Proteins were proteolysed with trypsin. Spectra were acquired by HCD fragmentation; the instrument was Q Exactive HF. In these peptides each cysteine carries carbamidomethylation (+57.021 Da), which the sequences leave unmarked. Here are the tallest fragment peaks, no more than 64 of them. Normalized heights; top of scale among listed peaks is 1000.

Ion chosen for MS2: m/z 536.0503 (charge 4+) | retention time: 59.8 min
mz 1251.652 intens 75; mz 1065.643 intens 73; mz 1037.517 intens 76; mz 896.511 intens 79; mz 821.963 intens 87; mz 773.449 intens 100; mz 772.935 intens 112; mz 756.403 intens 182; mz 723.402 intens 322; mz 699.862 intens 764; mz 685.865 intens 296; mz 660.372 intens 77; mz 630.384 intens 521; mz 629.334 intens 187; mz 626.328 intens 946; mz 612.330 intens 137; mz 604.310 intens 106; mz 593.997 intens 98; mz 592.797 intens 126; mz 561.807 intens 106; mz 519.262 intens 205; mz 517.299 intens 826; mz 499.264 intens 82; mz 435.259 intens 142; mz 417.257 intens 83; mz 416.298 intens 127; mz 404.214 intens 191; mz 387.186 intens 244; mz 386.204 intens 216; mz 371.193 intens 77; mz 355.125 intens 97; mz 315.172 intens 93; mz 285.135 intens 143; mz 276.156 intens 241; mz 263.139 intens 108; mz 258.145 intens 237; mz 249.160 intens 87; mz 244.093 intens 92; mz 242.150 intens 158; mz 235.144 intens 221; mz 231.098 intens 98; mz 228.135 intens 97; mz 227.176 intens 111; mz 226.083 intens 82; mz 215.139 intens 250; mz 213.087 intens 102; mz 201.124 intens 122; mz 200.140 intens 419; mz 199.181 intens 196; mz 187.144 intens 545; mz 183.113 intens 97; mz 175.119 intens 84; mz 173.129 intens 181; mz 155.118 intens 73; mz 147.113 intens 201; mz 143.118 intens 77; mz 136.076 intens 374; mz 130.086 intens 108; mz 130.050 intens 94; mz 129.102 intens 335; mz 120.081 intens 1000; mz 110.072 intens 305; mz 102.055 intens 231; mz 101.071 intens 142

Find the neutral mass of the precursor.
Taking the proton mass 1.00728 off the m/z and then multiplying by 4 gives 2140.172 Da.

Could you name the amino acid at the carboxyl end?
Lysine, K.

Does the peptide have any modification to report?
None to report.

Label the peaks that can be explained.
147.113: y1, 276.156: y2, 404.214: y3, 517.299: y4, 630.384: y5, 821.963: y13²⁺, 593.997: y14³⁺, 215.139: b2, 499.264: b4, 896.511: b7, 561.807: b9²⁺, 1251.652: b10, 626.328: b10²⁺, 699.862: b11²⁺, 756.403: b12²⁺, 129.102: y1-H2O, 130.086: y1-NH3, 258.145: y2-H2O, 386.204: y3-H2O, 387.186: y3-NH3, 187.144: a2, 199.181: int. LI-CO, 227.176: int. LI, 242.150: int. QL, 285.135: int. FH, 371.193: int. LQE, 101.071: Q immonium, 102.055: E immonium, 110.072: H immonium, 120.081: F immonium

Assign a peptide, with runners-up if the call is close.
1. TLFHQLRPEEFLILQEK [99%]

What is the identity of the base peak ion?
m/z: 120.081 | Ion: F immonium | Description: the immonium ion of phenylalanine

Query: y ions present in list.
y1, y2, y3, y4, y5, y13 and y14.